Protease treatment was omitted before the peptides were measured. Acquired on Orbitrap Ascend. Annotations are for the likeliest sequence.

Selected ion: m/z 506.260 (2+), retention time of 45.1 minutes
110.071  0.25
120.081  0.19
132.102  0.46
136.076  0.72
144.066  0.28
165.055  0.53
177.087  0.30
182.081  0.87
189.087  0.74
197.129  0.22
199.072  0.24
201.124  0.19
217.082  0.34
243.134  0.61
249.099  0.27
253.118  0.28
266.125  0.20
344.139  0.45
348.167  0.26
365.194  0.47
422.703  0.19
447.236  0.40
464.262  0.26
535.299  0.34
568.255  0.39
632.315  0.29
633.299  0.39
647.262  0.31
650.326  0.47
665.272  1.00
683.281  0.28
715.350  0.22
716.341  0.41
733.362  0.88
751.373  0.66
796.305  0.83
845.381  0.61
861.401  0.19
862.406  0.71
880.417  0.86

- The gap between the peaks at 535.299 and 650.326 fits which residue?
  The gap equals 115.027 and corresponds to aspartate (D), which has a residue mass of 115.027.

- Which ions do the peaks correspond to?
  y1 (132.102) | b2 (266.125) | b3 (365.194) | b4 (464.262) | b5 (535.299) | b6 (650.326) | b7 (751.373) | b8 (880.417) | y2-H2O (243.134) | b2-NH3 (249.099) | b3-NH3 (348.167) | b4-NH3 (447.236) | b6-H2O (632.315) | b6-NH3 (633.299) | b7-H2O (733.362) | b8-H2O (862.406) | int. DT-CO (189.087) | int. DT-H2O (199.072) | int. DT (217.082) | imm(H) (110.071)

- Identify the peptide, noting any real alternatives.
  QHVVADTEL
Certainty: 99%

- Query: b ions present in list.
  b2, b3, b4, b5, b6, b7 and b8.

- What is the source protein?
  Hematopoietic progenitor cell antigen CD34 (CD34, P28906), residues 377 to 385.